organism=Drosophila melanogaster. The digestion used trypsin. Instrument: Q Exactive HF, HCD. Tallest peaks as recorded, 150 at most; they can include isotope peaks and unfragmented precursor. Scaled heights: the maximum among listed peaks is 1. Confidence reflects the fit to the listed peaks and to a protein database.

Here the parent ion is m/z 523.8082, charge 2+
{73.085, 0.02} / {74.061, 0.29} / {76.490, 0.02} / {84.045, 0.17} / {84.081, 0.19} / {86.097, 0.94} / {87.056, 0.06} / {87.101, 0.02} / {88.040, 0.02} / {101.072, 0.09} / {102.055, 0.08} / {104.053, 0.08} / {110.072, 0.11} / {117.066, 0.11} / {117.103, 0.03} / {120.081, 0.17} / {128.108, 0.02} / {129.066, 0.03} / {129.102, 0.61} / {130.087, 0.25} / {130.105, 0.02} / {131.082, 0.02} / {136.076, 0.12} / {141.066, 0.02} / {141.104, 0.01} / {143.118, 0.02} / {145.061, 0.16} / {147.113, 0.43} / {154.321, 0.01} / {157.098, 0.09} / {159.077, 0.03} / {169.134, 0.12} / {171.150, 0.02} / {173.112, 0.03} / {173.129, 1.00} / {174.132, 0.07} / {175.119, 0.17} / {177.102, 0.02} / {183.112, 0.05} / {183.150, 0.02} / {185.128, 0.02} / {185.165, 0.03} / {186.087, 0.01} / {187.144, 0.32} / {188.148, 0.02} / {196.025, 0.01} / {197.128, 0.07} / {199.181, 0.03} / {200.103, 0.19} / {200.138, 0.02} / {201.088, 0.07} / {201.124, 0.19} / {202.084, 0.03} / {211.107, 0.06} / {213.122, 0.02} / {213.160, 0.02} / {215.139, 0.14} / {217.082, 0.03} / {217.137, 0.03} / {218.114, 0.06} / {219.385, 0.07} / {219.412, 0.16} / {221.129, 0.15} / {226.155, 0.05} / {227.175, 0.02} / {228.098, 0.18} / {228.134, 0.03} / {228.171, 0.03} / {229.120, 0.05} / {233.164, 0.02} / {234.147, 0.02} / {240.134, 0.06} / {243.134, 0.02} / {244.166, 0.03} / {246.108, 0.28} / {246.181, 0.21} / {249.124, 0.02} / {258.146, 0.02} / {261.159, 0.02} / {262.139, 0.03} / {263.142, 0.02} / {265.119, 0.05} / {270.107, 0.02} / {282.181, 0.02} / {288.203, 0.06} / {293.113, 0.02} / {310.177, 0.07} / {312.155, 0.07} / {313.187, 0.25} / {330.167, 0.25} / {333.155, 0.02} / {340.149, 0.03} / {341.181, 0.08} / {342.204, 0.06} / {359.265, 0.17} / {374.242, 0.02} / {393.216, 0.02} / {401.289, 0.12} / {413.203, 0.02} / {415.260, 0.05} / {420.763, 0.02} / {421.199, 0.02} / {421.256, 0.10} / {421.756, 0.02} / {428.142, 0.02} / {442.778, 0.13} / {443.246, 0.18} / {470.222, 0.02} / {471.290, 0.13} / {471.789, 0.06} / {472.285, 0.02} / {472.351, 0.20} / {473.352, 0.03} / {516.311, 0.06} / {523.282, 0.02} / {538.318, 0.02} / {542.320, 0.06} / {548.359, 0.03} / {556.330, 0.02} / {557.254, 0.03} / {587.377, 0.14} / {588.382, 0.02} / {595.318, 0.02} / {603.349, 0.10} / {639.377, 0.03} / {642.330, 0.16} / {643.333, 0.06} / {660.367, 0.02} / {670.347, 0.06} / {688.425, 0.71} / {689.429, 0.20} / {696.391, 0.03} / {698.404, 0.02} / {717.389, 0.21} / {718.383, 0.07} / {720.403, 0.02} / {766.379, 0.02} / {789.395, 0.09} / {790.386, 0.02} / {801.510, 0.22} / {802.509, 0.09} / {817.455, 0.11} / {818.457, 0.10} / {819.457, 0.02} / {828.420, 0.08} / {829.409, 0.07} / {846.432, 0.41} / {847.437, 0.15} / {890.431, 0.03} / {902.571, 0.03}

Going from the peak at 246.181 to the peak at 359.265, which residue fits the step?
Peak-to-peak difference 113.084; matches leucine or isoleucine (L/I), residue mass 113.084.

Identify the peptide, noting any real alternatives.
1. SGTLTDILVK (near certain)

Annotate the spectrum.
74.061 [imm T], 84.081 [imm K-NH3], 86.097 [imm L/I], 87.101 [imm L/I iso1], 88.040 [imm D], 117.066 [a2], 129.102 [y1-H2O], 130.087 [y1-NH3], 130.105 [y1-H2O iso1], 145.061 [b2], 147.113 [y1], 218.114 [a3], 228.098 [b3-H2O], 228.171 [y2-H2O], 246.108 [b3], 246.181 [y2], 312.155 [internal LTD-H2O], 330.167 [internal LTD], 341.181 [b4-H2O], 342.204 [internal DIL], 359.265 [y3], 442.778 [y8-H2O++], 471.290 [y9-H2O++], 471.789 [y9-H2O++ iso1], 472.351 [y4], 473.352 [y4 iso1], 557.254 [b6-H2O], 587.377 [y5], 588.382 [y5 iso1], 670.347 [b7-H2O], 688.425 [y6], 689.429 [y6 iso1], 801.510 [y7], 802.509 [y7 iso1]

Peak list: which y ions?
y1, y2, y3, y4, y5, y6 and y7.

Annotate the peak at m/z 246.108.
m/z 246.108 is assigned as b3, that is, the first 3 residues (SGT), charge 1+.

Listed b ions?
b2 and b3.